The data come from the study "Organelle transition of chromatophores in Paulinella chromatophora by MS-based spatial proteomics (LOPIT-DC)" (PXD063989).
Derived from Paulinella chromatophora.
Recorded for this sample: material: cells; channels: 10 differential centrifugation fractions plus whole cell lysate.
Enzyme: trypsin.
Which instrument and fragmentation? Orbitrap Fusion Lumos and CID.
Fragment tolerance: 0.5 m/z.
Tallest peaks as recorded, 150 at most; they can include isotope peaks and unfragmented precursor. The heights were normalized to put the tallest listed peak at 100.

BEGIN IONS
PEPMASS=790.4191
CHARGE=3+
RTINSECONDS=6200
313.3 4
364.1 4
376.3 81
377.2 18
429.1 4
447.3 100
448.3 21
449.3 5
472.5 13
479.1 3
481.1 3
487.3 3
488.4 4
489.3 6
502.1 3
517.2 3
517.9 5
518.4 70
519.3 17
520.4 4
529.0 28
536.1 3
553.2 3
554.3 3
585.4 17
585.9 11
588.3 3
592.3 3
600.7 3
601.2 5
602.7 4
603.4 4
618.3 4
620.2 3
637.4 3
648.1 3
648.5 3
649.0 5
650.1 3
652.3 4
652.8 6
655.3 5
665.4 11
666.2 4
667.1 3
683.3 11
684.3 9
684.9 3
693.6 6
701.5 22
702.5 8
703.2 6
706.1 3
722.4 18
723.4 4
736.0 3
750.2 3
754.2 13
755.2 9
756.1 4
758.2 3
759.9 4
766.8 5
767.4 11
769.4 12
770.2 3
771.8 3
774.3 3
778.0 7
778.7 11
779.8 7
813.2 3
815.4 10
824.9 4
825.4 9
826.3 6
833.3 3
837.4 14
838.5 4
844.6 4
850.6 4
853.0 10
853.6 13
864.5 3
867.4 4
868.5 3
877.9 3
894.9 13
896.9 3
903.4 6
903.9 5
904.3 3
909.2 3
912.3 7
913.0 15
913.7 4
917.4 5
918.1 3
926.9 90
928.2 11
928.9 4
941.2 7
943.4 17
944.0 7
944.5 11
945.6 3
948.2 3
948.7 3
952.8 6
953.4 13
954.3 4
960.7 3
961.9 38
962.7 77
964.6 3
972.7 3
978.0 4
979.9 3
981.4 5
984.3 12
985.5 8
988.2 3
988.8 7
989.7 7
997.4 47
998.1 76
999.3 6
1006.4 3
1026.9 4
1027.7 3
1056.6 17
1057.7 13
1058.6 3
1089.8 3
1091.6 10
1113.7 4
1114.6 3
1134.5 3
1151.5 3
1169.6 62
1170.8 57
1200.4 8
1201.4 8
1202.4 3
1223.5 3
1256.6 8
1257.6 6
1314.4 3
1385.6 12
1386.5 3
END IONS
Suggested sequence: (tmt)-EQTLNQLLSEM(ox)DGFAAK(tmt)
Confidence: confident
Chemical formula: C97[13C]8H171N23[15N]2O34S
Share of listed intensity explained: 51%
Backbone bonds with an ion: 14 of 16
From protein: ATP-dependent zinc metalloprotease FtsH (ftsH, B1X3R4)
Location: 292-308
Fragment ions: 376.3 -> y1, 377.2 -> y1 isotope, 447.3 -> y2, 448.3 -> y2 isotope, 472.5 -> b6++, 487.3 -> b2, 518.4 -> y3, 519.3 -> y3 isotope, 585.4 -> b8++, 588.3 -> b3, 665.4 -> y4, 666.2 -> y4 isotope, 701.5 -> b4, 702.5 -> b4 isotope, 722.4 -> y5, 723.4 -> y5 isotope, 815.4 -> b5, 837.4 -> y6, 838.5 -> y6 isotope, 853.0 -> b13++, 926.9 -> b14++, 943.4 -> b6, 961.9 -> b15++, 997.4 -> b16++, 1056.6 -> b7, 1057.7 -> b7 isotope, 1169.6 -> b8, 1170.8 -> b8 isotope, 1385.6 -> b10, 1386.5 -> b10 isotope